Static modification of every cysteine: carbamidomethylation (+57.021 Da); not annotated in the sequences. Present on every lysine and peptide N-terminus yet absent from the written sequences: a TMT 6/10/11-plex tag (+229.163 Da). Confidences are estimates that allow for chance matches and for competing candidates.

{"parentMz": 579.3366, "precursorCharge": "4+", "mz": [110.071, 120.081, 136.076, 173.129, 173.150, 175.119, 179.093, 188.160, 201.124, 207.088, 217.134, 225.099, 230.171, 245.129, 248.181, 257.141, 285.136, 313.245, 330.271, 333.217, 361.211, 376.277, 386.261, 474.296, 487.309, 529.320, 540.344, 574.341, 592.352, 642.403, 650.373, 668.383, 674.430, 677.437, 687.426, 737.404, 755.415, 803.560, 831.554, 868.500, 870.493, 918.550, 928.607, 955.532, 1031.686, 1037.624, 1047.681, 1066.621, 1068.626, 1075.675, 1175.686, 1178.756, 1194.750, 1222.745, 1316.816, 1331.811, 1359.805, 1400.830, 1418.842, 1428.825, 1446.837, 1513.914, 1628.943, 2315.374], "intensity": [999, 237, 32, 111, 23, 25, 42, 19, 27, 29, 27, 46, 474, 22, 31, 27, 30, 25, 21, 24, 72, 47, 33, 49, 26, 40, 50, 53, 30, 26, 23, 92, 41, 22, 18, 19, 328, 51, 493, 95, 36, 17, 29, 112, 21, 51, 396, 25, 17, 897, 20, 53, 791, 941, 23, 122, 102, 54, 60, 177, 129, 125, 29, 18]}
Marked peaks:
  110.071 imm. H
  120.081 imm. F
  136.076 imm. Y
  173.129 int SL-CO
  201.124 int SL
  207.088 int HS-H2O
  217.134 int PF-CO
  225.099 int HS
  230.171 whole tag
  245.129 int PF
  257.141 int FH-CO
  285.136 int FH
  333.217 a_1
  361.211 b_1
  474.296 b_2
  487.309 int EK
  574.341 int SEK
  650.373 y_3-H2O
  668.383 y_3
  687.426 int LSEK
  737.404 y_4-H2O
  755.415 y_4
  803.560 a_3
  831.554 b_3
  868.500 y_5
  928.607 b_4
  955.532 y_6
  1047.681 a_5
  1075.675 b_5
  1194.750 a_6
  1222.745 b_6
  1331.811 a_7
  1359.805 b_7
  1418.842 a_8
  1428.825 b_8-H2O
  1446.837 b_8
  1628.943 b_10-H2O
Best hit: MIKPFFHSLSEKY
Conf.: 0.99
Mods: only the fixed ones; Chemical formula: C102[13C]12H175N20[15N]3O25S; Theoretical neutral mass: 2313.3164 Da; Precursor error: +0.4 ppm; Matched intensity: 88%; Backbone bonds with an ion: 10 of 12; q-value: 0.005; Termini: one end was not made by the enzyme; Order not fixed by the main ion series: E11-Y13

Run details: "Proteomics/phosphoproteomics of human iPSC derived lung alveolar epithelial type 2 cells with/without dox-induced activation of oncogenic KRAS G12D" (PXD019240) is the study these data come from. Species sampled: Homo sapiens. The protein sample was treated with trypsin for digestion. The data come from Q Exactive HF-X. Fragments with a clear isotope pattern were recalculated as singly charged ions.